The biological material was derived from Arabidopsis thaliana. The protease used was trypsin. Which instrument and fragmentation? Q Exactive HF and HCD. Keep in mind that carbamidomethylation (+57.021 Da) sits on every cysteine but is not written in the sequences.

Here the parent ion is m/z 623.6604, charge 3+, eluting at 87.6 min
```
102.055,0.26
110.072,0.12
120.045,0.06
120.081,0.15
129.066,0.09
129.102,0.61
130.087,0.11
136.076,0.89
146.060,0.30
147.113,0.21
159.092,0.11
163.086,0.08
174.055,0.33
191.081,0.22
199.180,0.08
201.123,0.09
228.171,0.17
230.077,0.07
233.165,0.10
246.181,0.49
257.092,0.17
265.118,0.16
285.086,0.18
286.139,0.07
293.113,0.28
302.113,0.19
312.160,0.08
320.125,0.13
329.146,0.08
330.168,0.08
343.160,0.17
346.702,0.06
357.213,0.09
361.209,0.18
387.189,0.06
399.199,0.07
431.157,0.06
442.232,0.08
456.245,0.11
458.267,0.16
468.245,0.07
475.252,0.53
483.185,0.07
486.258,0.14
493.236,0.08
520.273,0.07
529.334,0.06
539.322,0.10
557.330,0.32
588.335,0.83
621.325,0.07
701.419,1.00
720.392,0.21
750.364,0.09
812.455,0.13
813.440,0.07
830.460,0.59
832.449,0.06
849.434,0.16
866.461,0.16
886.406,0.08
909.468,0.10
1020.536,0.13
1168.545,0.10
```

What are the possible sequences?
VKETVYEW(+3.99)ELLNDVK
Match confidence: good

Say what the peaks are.
102.06 E immonium, 129.10 y1-H2O, 130.09 y1-NH3, 136.08 Y immonium, 147.11 y1, 159.09 W immonium, 201.12 internal-TV, 228.17 b2, 230.08 internal-ND, 246.18 y2, 265.12 internal-YE-CO, 293.11 internal-YE, 302.11 internal-EW(+3.99)-H2O, 320.13 internal-EW(+3.99), 329.15 internal-NDV, 330.17 internal-ETV, 343.16 internal-LND, 357.21 b3, 361.21 y3, 442.23 internal-LNDV, 456.25 internal-LLND, 475.25 y4, 483.19 internal-YEW(+3.99), 529.33 a5, 539.32 b5-H2O, 557.33 b5, 588.34 y5, 701.42 y6, 720.39 b6, 812.46 y7-H2O, 813.44 y7-NH3, 830.46 y7, 849.43 b7, 1020.54 y8, 1168.55 b9

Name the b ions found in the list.
b2, b3, b5, b6, b7 and b9.

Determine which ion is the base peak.
m/z 701.419, ion y6, the last 6 residues (LLNDVK), charge 1+.

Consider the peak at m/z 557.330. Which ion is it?
Ion b5 is the peak at m/z 557.330: the first 5 residues (VKETV), charge 1+.

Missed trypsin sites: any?
Uncut after K2; total 1.